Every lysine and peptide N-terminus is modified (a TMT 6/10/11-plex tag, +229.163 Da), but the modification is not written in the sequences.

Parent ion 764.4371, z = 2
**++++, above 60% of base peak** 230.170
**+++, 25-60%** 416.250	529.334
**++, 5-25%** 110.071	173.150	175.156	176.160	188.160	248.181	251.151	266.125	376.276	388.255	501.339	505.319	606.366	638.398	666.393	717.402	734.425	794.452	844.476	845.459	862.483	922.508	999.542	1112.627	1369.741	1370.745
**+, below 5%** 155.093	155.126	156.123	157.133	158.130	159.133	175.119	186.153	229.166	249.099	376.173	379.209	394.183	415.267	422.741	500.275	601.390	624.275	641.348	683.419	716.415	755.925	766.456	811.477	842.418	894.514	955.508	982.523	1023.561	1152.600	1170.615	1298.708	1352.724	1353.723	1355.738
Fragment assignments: 376.276 = y1, 505.319 = y2, 606.366 = y3, 734.425 = y4, 862.483 = y5, 999.542 = y6, 500.275 = y6²⁺, 1112.627 = y7, 416.250 = b1, 529.334 = b2, 666.393 = b3, 794.452 = b4, 922.508 = b5, 1023.561 = b6, 1152.600 = b7, 716.415 = y4-H2O, 717.402 = y4-NH3, 844.476 = y5-H2O, 845.459 = y5-NH3, 422.741 = y5-H2O²⁺, 982.523 = y6-NH3, 388.255 = a1, 501.339 = a2, 638.398 = a3, 766.456 = a4, 894.514 = a5, 755.925 = parent-NH3²⁺, 251.151 = internal LH, 266.125 = internal HQ, 379.209 = internal LHQ, 394.183 = internal HQQ, 110.071 = Imm-H, 230.170 = tag ion
ID: WLHQQTEK - near certain, 99%
Molecular formula: C64[13C]8H112N16[15N]2O18
Precursor mass error: -1.0 ppm
Share of listed intensity explained: 79%
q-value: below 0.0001
Species: Homo sapiens
Measured neutral mass: 1526.860 Da

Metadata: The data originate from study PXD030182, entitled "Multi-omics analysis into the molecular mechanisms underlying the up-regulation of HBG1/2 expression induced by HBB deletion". Origin (species): Homo sapiens. Sample details: strain: HUDEP2; material: cells; mixed conditions: wild type and HBB knockout. Digest: trypsin. Which instrument and fragmentation? LTQ Orbitrap and HCD.